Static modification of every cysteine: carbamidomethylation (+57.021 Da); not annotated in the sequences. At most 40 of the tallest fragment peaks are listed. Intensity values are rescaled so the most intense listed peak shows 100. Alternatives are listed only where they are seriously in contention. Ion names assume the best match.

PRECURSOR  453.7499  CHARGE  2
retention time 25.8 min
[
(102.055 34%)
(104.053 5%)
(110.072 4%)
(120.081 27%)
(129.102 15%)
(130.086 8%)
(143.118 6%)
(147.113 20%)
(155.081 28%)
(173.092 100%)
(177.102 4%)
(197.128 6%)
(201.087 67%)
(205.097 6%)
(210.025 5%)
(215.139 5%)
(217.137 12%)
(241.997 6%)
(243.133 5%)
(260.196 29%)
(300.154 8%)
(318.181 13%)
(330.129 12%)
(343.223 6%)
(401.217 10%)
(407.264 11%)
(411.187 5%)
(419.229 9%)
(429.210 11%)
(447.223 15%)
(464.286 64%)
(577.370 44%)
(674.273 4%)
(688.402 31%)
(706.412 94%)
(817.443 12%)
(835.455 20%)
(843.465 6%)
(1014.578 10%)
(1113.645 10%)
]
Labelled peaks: 173.092 [a2], 706.412 [y6], 201.087 [b2], 464.286 [y4], 577.370 [y5], 102.055 [imm(E)], 688.402 [y6-H2O], 260.196 [y2], 120.081 [imm(F)], 835.455 [y7], 147.113 [y1], 447.223 [int(EIGF)], 129.102 [y1-H2O], 318.181 [int(IGF)], 817.443 [y7-H2O], 330.129 [b3], 407.264 [y3], 300.154 [int(EIG)], 130.086 [y1-NH3], 205.097 [int(GF)], 215.139 [int(EI-CO)], 243.133 [int(EI)], 177.102 [int(GF-CO)]
Candidate sequences:
1) AEEIGFLK [0.99]
PTMs: none | Molecular formula: C42H67N9O13 | Calculated mass: 905.4858 Da | Error: -0.6 ppm | Share of listed intensity explained: 82% | Cleavages seen: 7 of 7 | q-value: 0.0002 | From protein: Ribosomal S29 subunit (ACA1_064650, L8GYR9) | Protein positions: 47-54

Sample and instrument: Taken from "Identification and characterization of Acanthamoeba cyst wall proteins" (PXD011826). Sample origin: Acanthamoeba castellanii str. Neff. Experimental condition: strain: Neff; material: purified mature cyst walls. Proteins were digested with trypsin.